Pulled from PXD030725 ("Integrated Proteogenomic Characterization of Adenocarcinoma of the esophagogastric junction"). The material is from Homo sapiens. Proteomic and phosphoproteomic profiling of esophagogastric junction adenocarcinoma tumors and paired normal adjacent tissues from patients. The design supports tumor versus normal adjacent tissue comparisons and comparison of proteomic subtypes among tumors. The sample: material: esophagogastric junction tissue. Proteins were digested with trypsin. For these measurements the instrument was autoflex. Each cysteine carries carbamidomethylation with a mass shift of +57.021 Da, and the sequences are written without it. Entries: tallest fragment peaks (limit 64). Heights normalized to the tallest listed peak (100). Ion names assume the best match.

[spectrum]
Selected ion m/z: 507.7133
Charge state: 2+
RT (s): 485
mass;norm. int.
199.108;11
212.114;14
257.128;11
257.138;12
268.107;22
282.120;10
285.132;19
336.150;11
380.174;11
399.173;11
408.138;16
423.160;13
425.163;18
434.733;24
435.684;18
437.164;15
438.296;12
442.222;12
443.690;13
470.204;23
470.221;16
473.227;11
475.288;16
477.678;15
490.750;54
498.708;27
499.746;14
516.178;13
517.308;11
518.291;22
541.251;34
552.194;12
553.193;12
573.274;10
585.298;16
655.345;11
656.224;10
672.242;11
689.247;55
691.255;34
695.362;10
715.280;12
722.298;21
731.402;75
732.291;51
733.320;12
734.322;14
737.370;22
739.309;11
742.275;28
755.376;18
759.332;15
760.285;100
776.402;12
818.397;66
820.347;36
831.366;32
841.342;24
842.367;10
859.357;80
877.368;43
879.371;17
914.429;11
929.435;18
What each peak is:
  282.120 b3+
  408.138 internal-YED
  437.164 internal-GSYE
  498.708 precursor-H2O++
  689.247 b6+
  732.291 a7+
  733.320 y6+
  742.275 b7-H2O+
  760.285 b7+
  820.347 y7+
  831.366 a8+
  841.342 b8-H2O+
  859.357 b8+
  877.368 y8+
First choice: HGSYEDAVH, 99%
Mods: none | Elemental formula: C43H59N13O16 | Monoisotopic mass: 1013.4203 Da | Mass error: -8.1 ppm | Share of listed intensity explained: 37% | Backbone bonds with an ion: 6 of 8 | Taxon: Homo sapiens | Measured neutral mass: 1013.412 Da | Termini: one end was not made by the enzyme | Order taken from the database: Y4-D6